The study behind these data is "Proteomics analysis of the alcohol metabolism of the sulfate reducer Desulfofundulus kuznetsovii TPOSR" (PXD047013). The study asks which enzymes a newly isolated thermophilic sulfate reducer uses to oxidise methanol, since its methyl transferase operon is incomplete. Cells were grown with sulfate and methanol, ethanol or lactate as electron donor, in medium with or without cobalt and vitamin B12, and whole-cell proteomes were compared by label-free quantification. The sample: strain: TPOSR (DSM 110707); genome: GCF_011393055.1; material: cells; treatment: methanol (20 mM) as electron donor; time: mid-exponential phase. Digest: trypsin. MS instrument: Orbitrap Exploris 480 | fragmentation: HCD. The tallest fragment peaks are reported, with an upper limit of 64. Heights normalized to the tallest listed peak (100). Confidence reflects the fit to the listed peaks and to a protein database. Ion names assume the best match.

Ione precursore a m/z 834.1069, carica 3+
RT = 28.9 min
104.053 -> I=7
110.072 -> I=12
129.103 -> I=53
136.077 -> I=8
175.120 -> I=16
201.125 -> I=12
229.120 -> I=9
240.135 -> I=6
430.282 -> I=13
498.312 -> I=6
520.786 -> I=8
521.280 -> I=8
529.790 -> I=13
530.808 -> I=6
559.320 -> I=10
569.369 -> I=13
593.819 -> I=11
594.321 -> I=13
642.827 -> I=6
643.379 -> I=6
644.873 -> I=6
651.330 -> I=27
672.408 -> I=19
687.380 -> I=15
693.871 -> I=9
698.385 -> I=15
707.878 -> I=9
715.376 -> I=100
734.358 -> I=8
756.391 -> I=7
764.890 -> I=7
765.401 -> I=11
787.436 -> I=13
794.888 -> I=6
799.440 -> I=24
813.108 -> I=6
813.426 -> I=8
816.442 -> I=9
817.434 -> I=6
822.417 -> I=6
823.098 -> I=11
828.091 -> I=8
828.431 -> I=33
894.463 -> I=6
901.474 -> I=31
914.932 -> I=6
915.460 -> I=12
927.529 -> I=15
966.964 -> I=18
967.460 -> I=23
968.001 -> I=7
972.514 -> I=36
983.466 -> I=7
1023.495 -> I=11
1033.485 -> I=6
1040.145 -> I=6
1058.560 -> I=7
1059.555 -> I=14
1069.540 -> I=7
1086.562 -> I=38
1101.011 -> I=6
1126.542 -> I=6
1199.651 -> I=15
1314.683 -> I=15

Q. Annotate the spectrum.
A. 175.120: y1 +R; 430.282: y4 +AAI; 559.320: y5 +E; 672.408: y6 +I; 787.436: y7 +D; 901.474: y8 +N; 972.514: y9 +A; 1086.562: y10 +N; 1199.651: y11 +L; 1314.683: y12 +D; 498.312: b4; 698.385: b6 +AE; 799.440: b7 +T; 927.529: b8 +K; 1058.560: b9 +M; 529.790: b9++; 593.819: b10++ +Q; 651.330: b11++ +D; 707.878: b12++ +L; 764.890: b13++ +N; 914.932: b16++ +AND; 1069.540: y10-NH3; 520.786: b9-H2O++; 521.280: b9-NH3++; 642.827: b11-NH3++; 756.391: b13-NH3++; 828.091: precursor-H2O+++; 828.431: precursor-NH3+++; 201.125: internal DL-CO; 229.120: internal DL; 104.053: immonium M; 594.321: b10++ isotope

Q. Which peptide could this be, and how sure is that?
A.
#1 VREIAETKMQDLNANDIEAAIR (confident)

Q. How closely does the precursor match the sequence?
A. From the calculated m/z, 834.0990, an error of +9.5 ppm follows.

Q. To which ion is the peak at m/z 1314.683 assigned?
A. At m/z 1314.683 the ion is y12, which denotes the last 12 residues (DLNANDIEAAIR), charge 1+.